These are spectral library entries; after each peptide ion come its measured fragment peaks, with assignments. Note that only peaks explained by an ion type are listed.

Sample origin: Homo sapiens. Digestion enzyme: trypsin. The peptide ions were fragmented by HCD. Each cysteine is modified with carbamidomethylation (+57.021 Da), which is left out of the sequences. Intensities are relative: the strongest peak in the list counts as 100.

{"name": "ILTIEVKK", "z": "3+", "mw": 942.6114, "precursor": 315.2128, "peakList": [
  {"mz": 129.103, "abundance": 31, "assignment": "y1-H2O"},
  {"mz": 130.087, "abundance": 7, "assignment": "y1-NH3"},
  {"mz": 147.114, "abundance": 11, "assignment": "y1"},
  {"mz": 187.145, "abundance": 100, "assignment": "LT-CO internal"},
  {"mz": 187.642, "abundance": 2, "assignment": "y3++"},
  {"mz": 197.130, "abundance": 5, "assignment": "LT-H2O internal"},
  {"mz": 199.182, "abundance": 47, "assignment": "a2"},
  {"mz": 215.140, "abundance": 34, "assignment": "LT internal"},
  {"mz": 227.177, "abundance": 9, "assignment": "b2"},
  {"mz": 228.172, "abundance": 8, "assignment": "VK internal"},
  {"mz": 243.135, "abundance": 5, "assignment": "IE internal"},
  {"mz": 257.199, "abundance": 3, "assignment": "y2-H2O"},
  {"mz": 275.210, "abundance": 12, "assignment": "y2"},
  {"mz": 310.215, "abundance": 5, "assignment": "b3-H2O"},
  {"mz": 328.225, "abundance": 2, "assignment": "b3"},
  {"mz": 339.205, "abundance": 2, "assignment": "EVK-H2O internal"},
  {"mz": 342.205, "abundance": 2, "assignment": "IEV internal"},
  {"mz": 344.184, "abundance": 6, "assignment": "TIE internal"},
  {"mz": 356.271, "abundance": 2, "assignment": "y3-H2O"},
  {"mz": 357.215, "abundance": 4, "assignment": "EVK internal"},
  {"mz": 359.231, "abundance": 9, "assignment": "y6++"},
  {"mz": 374.279, "abundance": 14, "assignment": "y3"},
  {"mz": 406.767, "abundance": 3, "assignment": "y7-H2O++"},
  {"mz": 415.775, "abundance": 8, "assignment": "y7++"},
  {"mz": 443.252, "abundance": 2, "assignment": "TIEV internal"},
  {"mz": 457.269, "abundance": 2, "assignment": "LTIE internal"},
  {"mz": 485.312, "abundance": 19, "assignment": "y4-H2O"},
  {"mz": 503.322, "abundance": 60, "assignment": "y4"},
  {"mz": 616.407, "abundance": 40, "assignment": "y5"},
  {"mz": 717.454, "abundance": 16, "assignment": "y6"}
]}
Estimated probability: 99%